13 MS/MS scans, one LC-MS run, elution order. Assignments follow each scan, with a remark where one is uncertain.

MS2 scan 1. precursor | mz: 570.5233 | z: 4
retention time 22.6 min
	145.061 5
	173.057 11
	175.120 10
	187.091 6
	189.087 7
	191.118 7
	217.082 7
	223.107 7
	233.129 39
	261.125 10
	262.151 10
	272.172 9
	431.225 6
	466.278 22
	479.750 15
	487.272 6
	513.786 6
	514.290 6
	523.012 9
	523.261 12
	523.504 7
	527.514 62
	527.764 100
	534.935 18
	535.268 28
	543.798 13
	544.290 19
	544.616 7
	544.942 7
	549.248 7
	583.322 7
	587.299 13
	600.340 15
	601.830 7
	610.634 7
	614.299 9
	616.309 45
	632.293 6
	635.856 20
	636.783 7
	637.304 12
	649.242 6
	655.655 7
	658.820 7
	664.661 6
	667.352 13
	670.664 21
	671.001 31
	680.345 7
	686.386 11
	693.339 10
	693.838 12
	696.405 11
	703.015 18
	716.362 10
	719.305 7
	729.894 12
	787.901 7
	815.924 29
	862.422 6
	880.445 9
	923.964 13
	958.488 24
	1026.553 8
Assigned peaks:
- y19++++ M+1, 527.76
- y19++++, 527.51
- y17+++, 616.31
- y18+++ M+1, 671.00
- y15++, 815.92
- y8+, 958.49
- y4+, 466.28
- y18+++, 670.66
- y11++, 635.86
- y15+++, 544.29
- y19+++, 703.02
- y8++, 479.75
- y10++, 600.34
- y17++, 923.96
- y6+, 667.35
- y9++, 543.80
- y16+++, 587.30
- y13++, 729.89
- y12++, 686.39
- b2+, 173.06
- y1+, 175.12
- y16++, 880.45
- y2+, 272.17
- y7++, 431.23
- b6+, 649.24
- a2+, 145.06
Best candidate: GDPYSEGDSTALKPH(+57.02)SNPPPR
Match confidence: good
Modified residues: carbamidomethylation on H15; Bonds covered: 16 of 20; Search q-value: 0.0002; Precursor neutral mass: 2278.064 Da

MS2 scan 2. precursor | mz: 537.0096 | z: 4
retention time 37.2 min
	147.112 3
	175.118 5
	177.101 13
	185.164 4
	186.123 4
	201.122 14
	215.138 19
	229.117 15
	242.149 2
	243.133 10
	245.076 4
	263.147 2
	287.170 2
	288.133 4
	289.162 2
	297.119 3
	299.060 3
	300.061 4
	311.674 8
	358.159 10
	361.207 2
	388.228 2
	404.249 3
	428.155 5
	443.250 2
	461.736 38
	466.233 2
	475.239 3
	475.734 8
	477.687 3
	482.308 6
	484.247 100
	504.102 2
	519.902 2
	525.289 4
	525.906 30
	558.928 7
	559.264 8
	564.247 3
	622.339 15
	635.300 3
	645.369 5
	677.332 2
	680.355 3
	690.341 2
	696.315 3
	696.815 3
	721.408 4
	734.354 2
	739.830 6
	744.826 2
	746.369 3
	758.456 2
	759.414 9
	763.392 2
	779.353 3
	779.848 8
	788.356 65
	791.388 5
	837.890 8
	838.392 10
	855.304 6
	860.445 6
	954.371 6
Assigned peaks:
- y13++, 788.36
- y13+++, 525.91
- a2+, 215.14
- y5+, 622.34
- b2+, 243.13
- b3+, 358.16
- y14++ M+1, 838.39
- y14+++ M+1, 559.26
- y14++, 837.89
- y5++, 311.67
- y13-NH3++, 779.85
- y14+++, 558.93
- y12++, 739.83
- y1+, 175.12
- y6+, 721.41
- y4+, 525.29
- y11++ M+1, 696.82
- y13-H2O++, 779.35
- y11++, 696.32
- y3+, 388.23
- y4++, 263.15
- y2+, 289.16
- y6++, 361.21
Best candidate: LEDIVPSSH(+57.02)NC(+57.02)DVPHVNR
Match confidence: fair
Could also be: LEDIVPSSHNC(+57.02)D(+57.02)VPHVNR, speculative
Precursor neutral mass: 2144.009 Da

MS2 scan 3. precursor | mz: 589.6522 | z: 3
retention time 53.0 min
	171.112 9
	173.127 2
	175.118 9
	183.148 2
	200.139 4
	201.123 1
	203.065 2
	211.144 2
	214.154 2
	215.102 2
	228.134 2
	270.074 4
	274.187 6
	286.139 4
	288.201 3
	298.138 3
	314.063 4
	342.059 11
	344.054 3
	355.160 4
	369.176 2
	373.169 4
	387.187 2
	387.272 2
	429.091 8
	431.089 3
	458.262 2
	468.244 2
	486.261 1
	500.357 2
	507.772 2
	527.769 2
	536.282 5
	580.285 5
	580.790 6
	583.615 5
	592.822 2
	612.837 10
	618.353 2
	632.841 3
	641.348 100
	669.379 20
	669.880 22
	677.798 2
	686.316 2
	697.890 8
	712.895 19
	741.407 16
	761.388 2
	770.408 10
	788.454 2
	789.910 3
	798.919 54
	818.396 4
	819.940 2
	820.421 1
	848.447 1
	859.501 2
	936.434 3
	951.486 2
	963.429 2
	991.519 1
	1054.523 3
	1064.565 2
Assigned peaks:
- y11++, 641.35
- y14++, 798.92
- y13++, 741.41
- y1+, 175.12
- b2+, 171.11
- y12++, 697.89
- y2+, 274.19
- y9++, 536.28
- b4-H2O+, 355.16
- y7+, 818.40
- b4+, 373.17
- b3+, 286.14
- y9-NH3+, 1054.52
- y11-NH3++, 632.84
- y14-H2O++, 789.91
- int LP-CO, 183.15
- b5-H2O+, 468.24
- int SL-CO, 173.13
- y10++, 592.82
- int VD, 215.10
- y9-NH3++, 527.77
- int DS, 203.07
- int LP, 211.14
- int SL, 201.12
- y15++, 848.45
Best candidate: AVDSLPLPRPSSSE(+57.02)VR
Match confidence: fair
Precursor neutral mass: 1765.935 Da

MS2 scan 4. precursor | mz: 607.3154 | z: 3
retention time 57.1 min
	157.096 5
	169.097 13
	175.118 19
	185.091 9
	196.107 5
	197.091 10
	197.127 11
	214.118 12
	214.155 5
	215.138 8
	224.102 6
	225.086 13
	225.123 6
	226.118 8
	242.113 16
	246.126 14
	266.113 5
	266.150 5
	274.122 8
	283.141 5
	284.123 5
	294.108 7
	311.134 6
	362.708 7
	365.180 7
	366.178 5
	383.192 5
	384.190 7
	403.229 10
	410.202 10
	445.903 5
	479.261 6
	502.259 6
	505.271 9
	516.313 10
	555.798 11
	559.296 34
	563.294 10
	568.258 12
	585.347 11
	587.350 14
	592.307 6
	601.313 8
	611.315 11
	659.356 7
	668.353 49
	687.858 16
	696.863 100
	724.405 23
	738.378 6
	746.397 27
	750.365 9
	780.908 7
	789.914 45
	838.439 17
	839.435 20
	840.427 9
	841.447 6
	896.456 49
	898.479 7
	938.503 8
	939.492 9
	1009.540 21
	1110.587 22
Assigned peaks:
- y13++, 696.86
- y8+, 896.46
- y12++, 668.35
- y15++, 789.91
- y16+++, 559.30
- y14++, 746.40
- y6+, 724.41
- y10+, 1110.59
- y9+, 1009.54
- y7+, 839.44
- y1+, 175.12
- y16++, 838.44
- b2+, 242.11
- y13-H2O++, 687.86
- y5+, 587.35
- a2+, 214.12
- int TL-H2O, 197.13
- y10++, 555.80
- y11-NH3++, 611.32
- y4+, 516.31
- b4-H2O+, 410.20
- y3+, 403.23
- int PS, 185.09
- y9++, 505.27
- parent-H2O+++, 601.31
- int PQ, 226.12
- int TL, 215.14
- int GPQT, 384.19
- y6++, 362.71
- y15-H2O++, 780.91
- b3-H2O+, 311.13
- b2-H2O+, 224.10
- int VG, 157.10
- int GPQ, 283.14
Best candidate: (+57.02)-SPSVGPQTLGDHAILDR
Match confidence: fair
Precursor neutral mass: 1818.924 Da

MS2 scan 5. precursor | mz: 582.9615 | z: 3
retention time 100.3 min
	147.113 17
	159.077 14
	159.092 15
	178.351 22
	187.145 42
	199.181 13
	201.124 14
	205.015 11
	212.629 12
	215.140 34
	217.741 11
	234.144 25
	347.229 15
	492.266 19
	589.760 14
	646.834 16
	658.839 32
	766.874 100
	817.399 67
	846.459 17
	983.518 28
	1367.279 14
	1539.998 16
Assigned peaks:
- y12++, 766.87
- y13++, 817.40
- a2+, 187.15
- b2+, 215.14
- y10++, 658.84
- y8+, 983.52
- y2+, 234.14
- y8++, 492.27
- y7+, 846.46
- y1+, 147.11
- Imm-W, 159.09
- y3+, 347.23
- int LS, 201.12
Best candidate: LTSEFWHE(+57.02)AEILSK
Match confidence: speculative
Could also be: LTSEFWHEAE(+57.02)ILSK, speculative
Precursor neutral mass: 1745.863 Da

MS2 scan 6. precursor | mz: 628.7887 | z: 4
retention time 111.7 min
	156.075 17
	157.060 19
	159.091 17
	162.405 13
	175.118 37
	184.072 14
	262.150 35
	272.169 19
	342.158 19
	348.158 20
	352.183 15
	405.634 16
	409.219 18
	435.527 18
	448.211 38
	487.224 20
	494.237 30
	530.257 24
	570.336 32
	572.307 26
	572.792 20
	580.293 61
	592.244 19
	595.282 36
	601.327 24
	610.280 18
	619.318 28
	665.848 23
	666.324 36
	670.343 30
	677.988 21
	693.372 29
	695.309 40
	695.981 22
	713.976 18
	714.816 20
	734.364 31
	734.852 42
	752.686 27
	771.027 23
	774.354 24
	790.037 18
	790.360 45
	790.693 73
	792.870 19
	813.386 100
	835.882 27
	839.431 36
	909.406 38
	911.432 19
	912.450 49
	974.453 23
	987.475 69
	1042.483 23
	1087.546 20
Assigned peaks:
- y7+, 813.39
- y8+, 912.45
- y13++, 734.85
- b7+, 695.31
- y4+, 448.21
- y16++, 909.41
- y1+, 175.12
- y6+, 666.32
- y5+, 595.28
- y2+, 262.15
- y15++, 835.88
- y18++, 1042.48
- y21+++, 771.03
- b7++, 348.16
- int FGH, 342.16
- y22+++, 790.04
- b2-H2O+, 184.07
Best candidate: (+57.02)-SGGGIHEFSDSQFGHVFAFGESR
Match confidence: tentative
Could also be: SGGGIH(+57.02)EFSDSQFGHVFAFGESR, speculative
Precursor neutral mass: 2511.126 Da

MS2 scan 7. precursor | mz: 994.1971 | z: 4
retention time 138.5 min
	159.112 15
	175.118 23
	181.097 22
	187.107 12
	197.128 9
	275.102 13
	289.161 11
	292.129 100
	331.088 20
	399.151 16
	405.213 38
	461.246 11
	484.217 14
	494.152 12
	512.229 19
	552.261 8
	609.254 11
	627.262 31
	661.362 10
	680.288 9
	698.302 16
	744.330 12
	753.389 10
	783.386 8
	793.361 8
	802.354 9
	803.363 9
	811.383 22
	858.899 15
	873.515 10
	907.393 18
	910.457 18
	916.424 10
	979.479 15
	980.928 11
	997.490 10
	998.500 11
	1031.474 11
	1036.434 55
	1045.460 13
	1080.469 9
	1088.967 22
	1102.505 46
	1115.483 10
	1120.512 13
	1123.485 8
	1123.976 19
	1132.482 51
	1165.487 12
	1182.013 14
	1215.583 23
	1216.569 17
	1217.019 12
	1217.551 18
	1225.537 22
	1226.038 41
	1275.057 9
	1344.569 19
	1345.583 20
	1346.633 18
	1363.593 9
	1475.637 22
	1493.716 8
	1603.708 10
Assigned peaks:
- b2+, 292.13
- b10+, 1102.51
- b3+, 405.21
- int PGEDLD, 627.26
- b11+, 1215.58
- y15++, 907.39
- int PGED, 399.15
- b2-NH3+, 275.10
- b9+, 1031.47
- y3+, 289.16
- b8+, 916.42
- b7+, 803.36
Best candidate: YQLPGEDLDALVSVSSEEDLQNMLEEYNEMENRGG
Match confidence: good
Modified residues: none; Bonds covered: 9 of 34; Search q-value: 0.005; Precursor neutral mass: 3972.759 Da; Termini: one end was not made by the enzyme

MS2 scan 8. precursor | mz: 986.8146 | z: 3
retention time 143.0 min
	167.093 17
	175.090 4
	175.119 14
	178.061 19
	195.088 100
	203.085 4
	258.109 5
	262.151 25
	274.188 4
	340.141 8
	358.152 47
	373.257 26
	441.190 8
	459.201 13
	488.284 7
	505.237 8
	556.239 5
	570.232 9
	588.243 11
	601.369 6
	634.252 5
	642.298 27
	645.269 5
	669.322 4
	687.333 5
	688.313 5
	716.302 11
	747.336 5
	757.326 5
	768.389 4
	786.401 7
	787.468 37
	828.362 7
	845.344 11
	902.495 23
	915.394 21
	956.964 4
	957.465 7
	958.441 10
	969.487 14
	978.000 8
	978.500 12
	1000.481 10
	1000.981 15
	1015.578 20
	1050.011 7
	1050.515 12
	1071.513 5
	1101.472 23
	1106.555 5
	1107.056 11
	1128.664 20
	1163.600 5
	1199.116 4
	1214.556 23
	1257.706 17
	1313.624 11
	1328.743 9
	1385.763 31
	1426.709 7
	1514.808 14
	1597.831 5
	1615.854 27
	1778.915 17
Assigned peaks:
- y6+, 642.30
- y2+, 262.15
- y11+, 1214.56
- y10+, 1101.47
- y9+, 915.39
- y20++ M+1, 1000.98
- y1+, 175.12
- y21++ M+1, 1050.52
- y12+, 1313.62
- y22++ M+1, 1107.06
- y20++, 1000.48
- y5+, 505.24
- y21++, 1050.01
- y13+, 1426.71
- y8+, 828.36
- y19++ M+1, 957.47
- b8+, 747.34
- b7+, 634.25
- y22++, 1106.56
- int GEA, 258.11
- y7+, 757.33
- b2+, 203.09
- y19++, 956.96
- a2+, 175.09
Best candidate: MASSGEALLVSGGSDGLLVLWSADHGADSR
Match confidence: firm
Modified residues: none; Bonds covered: 17 of 29; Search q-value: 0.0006; Precursor neutral mass: 2957.422 Da; Termini: one end was not made by the enzyme

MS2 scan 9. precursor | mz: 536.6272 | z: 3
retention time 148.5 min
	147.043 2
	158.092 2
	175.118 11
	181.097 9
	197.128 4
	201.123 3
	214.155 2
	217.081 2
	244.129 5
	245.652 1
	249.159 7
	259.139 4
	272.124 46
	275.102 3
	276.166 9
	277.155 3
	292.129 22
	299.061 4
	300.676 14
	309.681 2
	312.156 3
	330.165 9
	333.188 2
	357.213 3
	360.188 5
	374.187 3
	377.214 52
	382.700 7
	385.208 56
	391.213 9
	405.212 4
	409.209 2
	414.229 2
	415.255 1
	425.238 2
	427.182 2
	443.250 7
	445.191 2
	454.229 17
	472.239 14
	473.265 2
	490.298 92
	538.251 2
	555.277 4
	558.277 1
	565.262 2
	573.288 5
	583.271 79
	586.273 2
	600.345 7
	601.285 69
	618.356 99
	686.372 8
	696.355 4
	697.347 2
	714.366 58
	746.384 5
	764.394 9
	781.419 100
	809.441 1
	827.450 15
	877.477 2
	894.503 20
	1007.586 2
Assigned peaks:
- y6+, 781.42
- y5+, 618.36
- y4+, 490.30
- b5-H2O+, 583.27
- b5+, 601.29
- b6+, 714.37
- b3+, 385.21
- y3+, 377.21
- b2+, 272.12
- int YQ, 292.13
- y7+, 894.50
- b4-H2O+, 454.23
- b7+, 827.45
- b4+, 472.24
- y5-H2O++, 300.68
- y1+, 175.12
- y6-NH3+, 764.39
- y2+, 276.17
- y6++, 391.21
- int LSE, 330.17
- a6+, 686.37
- int LY-CO, 249.16
- y6-NH3++, 382.70
- int LSEI, 443.25
- y5-H2O+, 600.35
- a2+, 244.13
- a5+, 573.29
- y3-NH3+, 360.19
- b6-H2O+, 696.36
- int LYQ, 405.21
- y2-NH3+, 259.14
- int LSE-H2O, 312.16
- int LY, 277.16
- a3+, 357.21
- int LS, 201.12
- y7-NH3+, 877.48
- y8+, 1007.59
- y1-NH3+, 158.09
- int DLSE, 445.19
- int SE, 217.08
- y5++, 309.68
- y4++, 245.65
- b7-H2O+, 809.44
Best candidate: (+57.02)-VDLSEILYQITTR
Match confidence: fair
Precursor neutral mass: 1606.860 Da

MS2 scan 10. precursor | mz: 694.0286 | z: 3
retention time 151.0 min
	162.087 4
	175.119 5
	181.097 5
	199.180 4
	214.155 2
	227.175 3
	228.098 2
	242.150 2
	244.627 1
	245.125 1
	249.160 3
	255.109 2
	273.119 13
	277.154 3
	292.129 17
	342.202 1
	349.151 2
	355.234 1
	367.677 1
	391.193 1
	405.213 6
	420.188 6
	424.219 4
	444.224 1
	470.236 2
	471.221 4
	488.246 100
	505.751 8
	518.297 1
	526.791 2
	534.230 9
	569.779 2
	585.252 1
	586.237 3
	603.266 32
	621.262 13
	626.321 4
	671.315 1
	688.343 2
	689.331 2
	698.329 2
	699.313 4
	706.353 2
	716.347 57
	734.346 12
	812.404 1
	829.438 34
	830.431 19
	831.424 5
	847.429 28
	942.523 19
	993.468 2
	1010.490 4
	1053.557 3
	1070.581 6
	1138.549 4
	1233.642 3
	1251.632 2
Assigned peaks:
- y4+, 488.25
- y7+, 829.44
- y5+, 603.27
- b7+, 847.43
- y8+, 942.52
- int YQ, 292.13
- b5+, 621.26
- b2+, 273.12
- b6+, 734.35
- b4+, 534.23
- int LYQ, 405.21
- b3+, 420.19
- y9+, 1070.58
- y1+, 175.12
- y4-NH3+, 471.22
- b8+, 1010.49
- int IL-CO, 199.18
- b9+, 1138.55
- y10+, 1233.64
- int IL, 227.18
- y9-NH3+, 1053.56
- int LY, 277.15
- int LY-CO, 249.16
- a6+, 706.35
- b8-NH3+, 993.47
- b10+, 1251.63
- int QL-CO, 214.16
- y9-H2O++, 526.79
- y4-H2O+, 470.24
- int QL, 242.15
- b2-H2O+, 255.11
- int FNS, 349.15
- int ILYQ, 518.30
- a2+, 245.13
- y3+, 391.19
- y4++, 244.63
- int LLD, 342.20
- int QLL, 355.23
Best candidate: (+57.02)-SQFNSILYQLLLDPSER
Match confidence: fair
Precursor neutral mass: 2079.064 Da

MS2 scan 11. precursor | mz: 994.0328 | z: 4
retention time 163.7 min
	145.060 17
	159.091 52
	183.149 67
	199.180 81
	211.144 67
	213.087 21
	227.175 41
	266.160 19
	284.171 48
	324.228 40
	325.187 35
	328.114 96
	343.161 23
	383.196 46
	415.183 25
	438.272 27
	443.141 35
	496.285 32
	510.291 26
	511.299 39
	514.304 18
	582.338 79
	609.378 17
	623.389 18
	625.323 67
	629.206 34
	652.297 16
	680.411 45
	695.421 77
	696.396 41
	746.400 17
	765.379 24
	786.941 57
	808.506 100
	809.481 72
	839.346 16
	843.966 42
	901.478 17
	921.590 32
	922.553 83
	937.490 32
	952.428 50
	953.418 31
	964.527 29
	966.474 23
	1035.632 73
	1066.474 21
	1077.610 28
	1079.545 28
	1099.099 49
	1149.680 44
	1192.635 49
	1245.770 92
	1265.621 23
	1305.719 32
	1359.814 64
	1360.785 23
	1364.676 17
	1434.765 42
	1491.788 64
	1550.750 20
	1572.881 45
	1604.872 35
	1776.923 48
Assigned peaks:
- y7+, 808.51
- int DDP, 328.11
- y11+, 1245.77
- a2+, 199.18
- y5+, 582.34
- y6+, 695.42
- y9+, 1035.63
- y17+++, 625.32
- int PL, 211.14
- int PL-CO, 183.15
- b13+, 1491.79
- y14++, 786.94
- Imm-W, 159.09
- b10+, 1192.64
- y20++, 1099.10
- y2+, 284.17
- b15+, 1776.92
- int LD(+57.02)P, 383.20
- y14+, 1572.88
- b6-H2O+, 680.41
- b12+, 1434.77
- b2+, 227.18
- int PLL, 324.23
- y4+, 511.30
- int PLN, 325.19
- int DDPD, 443.14
- b14+, 1604.87
- y8+, 921.59
- b11+, 1305.72
- b16++, 937.49
- b8+, 964.53
- b9+, 1077.61
- int PLNI, 438.27
- int PLLAD, 510.29
- int DLEG, 415.18
- y12+, 1360.79
- int GLD(+57.02), 343.16
- int DP, 213.09
- y2-H2O+, 266.16
- b4+, 514.30
- y11++, 623.39
- b24++, 1364.68
- b5-H2O+, 609.38
- b13++, 746.40
- int PDDPLN, 652.30
Best candidate: LIWTIAEHIDLEGLD(+57.02)PLLADDPDDPLNIIIANIHK
Match confidence: good
Modified residues: carbamidomethylation on D15; Bonds covered: 22 of 34; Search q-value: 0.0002; Precursor neutral mass: 3972.102 Da

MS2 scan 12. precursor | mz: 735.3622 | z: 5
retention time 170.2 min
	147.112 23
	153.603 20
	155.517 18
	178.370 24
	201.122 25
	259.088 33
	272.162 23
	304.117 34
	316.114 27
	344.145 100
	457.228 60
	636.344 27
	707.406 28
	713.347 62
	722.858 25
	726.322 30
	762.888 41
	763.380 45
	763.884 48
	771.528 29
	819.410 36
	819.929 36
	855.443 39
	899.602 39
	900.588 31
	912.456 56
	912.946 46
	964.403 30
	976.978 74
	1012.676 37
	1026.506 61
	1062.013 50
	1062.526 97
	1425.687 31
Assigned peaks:
- int VED, 344.15
- y29+++, 1062.53
- y17++, 976.98
- y12++, 713.35
- y18++, 1026.51
- int EN(+0.98)LV, 457.23
- y16++, 912.46
- y19++, 1062.01
- y13++, 762.89
- y14++, 819.41
- y12+, 1425.69
- b9+, 964.40
- int EDA, 316.11
- int IS, 201.12
- b3+, 272.16
Best candidate: SAISETMEN(+0.98)LVSSSLAVEDALVGLFDHSDHTLQR
Match confidence: fair
Could also be: SAISETMENLVSSSLAVEDALVGLFDHSDHTLQR as its M+1 isotope, speculative
Precursor neutral mass: 3671.775 Da

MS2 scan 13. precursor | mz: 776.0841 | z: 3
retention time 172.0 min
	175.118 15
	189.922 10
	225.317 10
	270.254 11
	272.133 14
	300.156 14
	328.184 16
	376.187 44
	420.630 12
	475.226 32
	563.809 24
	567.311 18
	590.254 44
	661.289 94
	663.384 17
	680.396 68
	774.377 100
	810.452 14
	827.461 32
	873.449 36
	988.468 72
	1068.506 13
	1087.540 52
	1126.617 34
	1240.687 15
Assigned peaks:
- y6+, 774.38
- y5+, 661.29
- y8+, 988.47
- b6+, 680.40
- y9+, 1087.54
- y4+, 590.25
- int FLD, 376.19
- y7+, 873.45
- b10+, 1126.62
- y3+, 475.23
- b7+, 827.46
- b5+, 567.31
- int LVD, 328.18
- y1+, 175.12
- b7-NH3+, 810.45
- int LDA, 300.16
- y2-NH3+, 272.13
Best candidate: QLDPLIFLDALVDVLADE(+57.02)NR
Match confidence: fair
Precursor neutral mass: 2325.230 Da

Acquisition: The origin of the sample is Arabidopsis thaliana. The study determines the structure and flexibility of the plant TPLATE endocytic complex by integrative structural approaches including crosslinking mass spectrometry. Peptides were generated by digestion with trypsin.